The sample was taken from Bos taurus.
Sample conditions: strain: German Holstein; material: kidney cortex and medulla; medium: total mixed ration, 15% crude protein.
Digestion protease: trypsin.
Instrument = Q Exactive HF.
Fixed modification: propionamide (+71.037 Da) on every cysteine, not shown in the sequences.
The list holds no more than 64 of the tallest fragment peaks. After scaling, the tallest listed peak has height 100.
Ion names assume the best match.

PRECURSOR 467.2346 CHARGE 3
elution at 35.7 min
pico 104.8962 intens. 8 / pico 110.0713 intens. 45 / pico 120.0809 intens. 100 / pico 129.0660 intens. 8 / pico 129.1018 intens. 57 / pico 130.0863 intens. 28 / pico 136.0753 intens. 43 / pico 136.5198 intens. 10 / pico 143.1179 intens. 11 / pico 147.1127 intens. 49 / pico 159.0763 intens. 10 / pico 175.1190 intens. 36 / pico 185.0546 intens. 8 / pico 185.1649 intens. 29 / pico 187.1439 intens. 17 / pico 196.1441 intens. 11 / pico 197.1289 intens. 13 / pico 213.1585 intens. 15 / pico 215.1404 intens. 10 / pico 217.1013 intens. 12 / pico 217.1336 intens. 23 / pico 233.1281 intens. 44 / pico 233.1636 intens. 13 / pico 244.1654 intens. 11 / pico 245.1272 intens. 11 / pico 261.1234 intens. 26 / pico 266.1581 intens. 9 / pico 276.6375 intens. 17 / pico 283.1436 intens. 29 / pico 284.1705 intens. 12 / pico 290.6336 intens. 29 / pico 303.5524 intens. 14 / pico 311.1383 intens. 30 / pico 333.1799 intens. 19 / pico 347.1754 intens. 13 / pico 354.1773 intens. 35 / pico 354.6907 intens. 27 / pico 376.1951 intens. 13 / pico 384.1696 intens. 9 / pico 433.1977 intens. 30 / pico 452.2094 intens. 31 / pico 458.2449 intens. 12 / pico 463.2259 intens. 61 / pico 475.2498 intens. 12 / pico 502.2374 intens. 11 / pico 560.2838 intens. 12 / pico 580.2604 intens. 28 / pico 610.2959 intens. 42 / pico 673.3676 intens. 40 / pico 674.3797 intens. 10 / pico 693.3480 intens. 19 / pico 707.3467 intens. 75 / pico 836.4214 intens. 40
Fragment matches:
  110.0713 immonium H
  120.0809 immonium F
  175.1190 y1
  217.1013 b4^2
  245.1272 y2-NH3
  290.6336 b5^2
  347.1754 b6^2
  354.1773 y7^2
  376.1951 y4
  433.1977 b4
  463.2259 y5
  475.2498 y9-H2O^2
  580.2604 b5
  610.2959 y6
  693.3480 b6
  707.3467 y7
Match: HSHAFLPFSGGSR [99%]
Modifications: none; Chemical formula: C63H90N20O17; Precursor mass error: +1.9 ppm; Matched intensity: 42%; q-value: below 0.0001; Residues the ladder does not order: H1-A4, G10-S12